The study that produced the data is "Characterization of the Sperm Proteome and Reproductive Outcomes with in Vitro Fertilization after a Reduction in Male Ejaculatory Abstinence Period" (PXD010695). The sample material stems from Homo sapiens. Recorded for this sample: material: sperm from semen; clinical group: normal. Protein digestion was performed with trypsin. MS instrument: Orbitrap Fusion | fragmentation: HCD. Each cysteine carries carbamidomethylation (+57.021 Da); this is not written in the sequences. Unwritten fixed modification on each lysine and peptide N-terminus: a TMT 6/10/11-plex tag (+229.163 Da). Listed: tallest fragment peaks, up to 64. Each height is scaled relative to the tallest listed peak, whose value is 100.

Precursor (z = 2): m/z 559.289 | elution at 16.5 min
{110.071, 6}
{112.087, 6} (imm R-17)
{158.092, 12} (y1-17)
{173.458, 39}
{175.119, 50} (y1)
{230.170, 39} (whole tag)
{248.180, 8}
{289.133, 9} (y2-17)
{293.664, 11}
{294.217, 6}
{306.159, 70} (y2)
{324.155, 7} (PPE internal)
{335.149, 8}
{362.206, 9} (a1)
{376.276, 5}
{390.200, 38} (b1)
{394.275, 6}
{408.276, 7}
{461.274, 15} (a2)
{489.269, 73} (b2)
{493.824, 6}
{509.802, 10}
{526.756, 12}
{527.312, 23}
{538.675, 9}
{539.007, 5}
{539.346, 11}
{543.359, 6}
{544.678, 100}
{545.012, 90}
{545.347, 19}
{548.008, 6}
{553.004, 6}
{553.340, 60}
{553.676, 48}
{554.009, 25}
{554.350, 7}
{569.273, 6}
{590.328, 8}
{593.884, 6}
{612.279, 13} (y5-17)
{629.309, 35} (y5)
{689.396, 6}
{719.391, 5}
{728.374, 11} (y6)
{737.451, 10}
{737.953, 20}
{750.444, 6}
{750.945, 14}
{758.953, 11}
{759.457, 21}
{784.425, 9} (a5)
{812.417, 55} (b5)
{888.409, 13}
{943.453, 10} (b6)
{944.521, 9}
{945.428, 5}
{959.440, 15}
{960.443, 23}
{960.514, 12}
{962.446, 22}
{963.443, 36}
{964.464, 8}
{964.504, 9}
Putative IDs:
  CVPPEMR | moderate